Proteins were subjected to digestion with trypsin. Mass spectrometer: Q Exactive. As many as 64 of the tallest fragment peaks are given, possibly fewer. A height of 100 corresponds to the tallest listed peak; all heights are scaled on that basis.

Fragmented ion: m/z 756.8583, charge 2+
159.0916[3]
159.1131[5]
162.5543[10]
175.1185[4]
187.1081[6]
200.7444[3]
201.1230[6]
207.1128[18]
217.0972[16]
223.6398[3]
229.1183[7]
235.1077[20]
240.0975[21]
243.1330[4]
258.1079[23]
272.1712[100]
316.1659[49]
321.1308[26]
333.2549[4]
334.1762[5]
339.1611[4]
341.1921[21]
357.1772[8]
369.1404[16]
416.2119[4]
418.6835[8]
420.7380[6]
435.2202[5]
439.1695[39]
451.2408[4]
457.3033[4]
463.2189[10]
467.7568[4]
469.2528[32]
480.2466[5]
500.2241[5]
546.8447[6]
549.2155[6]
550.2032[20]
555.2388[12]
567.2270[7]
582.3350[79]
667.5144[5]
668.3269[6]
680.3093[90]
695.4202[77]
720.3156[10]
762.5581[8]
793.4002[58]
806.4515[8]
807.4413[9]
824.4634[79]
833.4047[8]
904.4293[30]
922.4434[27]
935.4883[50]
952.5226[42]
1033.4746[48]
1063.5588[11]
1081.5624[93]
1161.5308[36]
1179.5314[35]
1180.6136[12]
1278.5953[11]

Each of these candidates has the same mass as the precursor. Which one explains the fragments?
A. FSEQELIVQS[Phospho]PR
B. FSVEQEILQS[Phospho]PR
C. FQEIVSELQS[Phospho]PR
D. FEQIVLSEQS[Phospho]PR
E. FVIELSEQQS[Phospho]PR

Option B, FSVEQEILQS[Phospho]PR. The b and y ions that match come to 6 for A, 14 for B, 6 for C, 4 for D and 4 for E.

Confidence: confident, 99%
Explained peaks: y2 (272.1712) | y9-H3PO4 (1081.5624) | y5 (680.3093) | y7-H3PO4 (824.4634) | y5-H3PO4 (582.3350) | y6-H3PO4 (695.4202) | y6 (793.4002) | b3-H2O (316.1659) | y8-NH3 (1033.4746) | y8-H3PO4 (952.5226) | y3 (439.1695) | y9-H2O (1161.5308) | y9 (1179.5314) | y4-H3PO4 (469.2528) | y7-H2O (904.4293) | y7 (922.4434) | int EQ (258.1079) | int EQ-H2O (240.0975) | y3-H3PO4 (341.1921) | b2 (235.1077) | y4-NH3 (550.2032) | a2 (207.1128) | b2-H2O (217.0972) | y10-H3PO4 (1180.6136) | y10 (1278.5953) | b4 (463.2189) | b6 (720.3156) | int VEQ (357.1772) | b7 (833.4047) | int VE (229.1183) | y4 (567.2270) | int VE-CO (201.1230) | int SV (187.1081) | y4-H2O (549.2155) | int SV-CO (159.1131) | a4 (435.2202) | b3 (334.1762) | y1 (175.1185) | int EI (243.1330)